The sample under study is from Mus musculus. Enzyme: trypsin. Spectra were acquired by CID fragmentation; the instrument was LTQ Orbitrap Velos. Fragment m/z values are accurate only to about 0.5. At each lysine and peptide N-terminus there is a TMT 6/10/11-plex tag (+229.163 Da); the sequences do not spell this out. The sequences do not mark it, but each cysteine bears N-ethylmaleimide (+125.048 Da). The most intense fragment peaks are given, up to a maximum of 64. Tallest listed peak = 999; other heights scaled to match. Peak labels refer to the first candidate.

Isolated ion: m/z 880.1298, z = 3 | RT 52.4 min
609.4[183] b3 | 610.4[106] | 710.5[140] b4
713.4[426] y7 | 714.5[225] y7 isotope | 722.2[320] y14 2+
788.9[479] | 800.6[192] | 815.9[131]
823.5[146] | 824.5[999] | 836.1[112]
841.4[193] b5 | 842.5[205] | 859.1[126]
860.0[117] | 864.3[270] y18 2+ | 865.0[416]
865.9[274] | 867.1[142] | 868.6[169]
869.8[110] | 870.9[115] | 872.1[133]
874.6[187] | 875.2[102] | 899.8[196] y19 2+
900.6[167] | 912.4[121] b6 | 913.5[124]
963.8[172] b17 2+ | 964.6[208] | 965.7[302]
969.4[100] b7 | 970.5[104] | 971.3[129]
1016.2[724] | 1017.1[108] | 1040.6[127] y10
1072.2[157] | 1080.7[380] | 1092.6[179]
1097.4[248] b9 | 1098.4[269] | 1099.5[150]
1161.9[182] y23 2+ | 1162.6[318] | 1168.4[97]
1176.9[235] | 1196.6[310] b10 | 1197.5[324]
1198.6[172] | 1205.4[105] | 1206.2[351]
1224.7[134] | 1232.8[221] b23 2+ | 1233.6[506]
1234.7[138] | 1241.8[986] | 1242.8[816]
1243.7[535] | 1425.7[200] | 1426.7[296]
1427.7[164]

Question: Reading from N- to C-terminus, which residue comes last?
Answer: Arginine (R)

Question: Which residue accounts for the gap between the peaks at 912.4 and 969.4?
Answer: The step is 57.0; glycine (G) has residue mass 57.0 and matches it.

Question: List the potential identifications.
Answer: SYETMAGAGVPFSANGRPLASGIR
ID confidence: 99%

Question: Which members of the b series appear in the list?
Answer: b3, b4, b5, b6, b7, b9, b10, b17 and b23.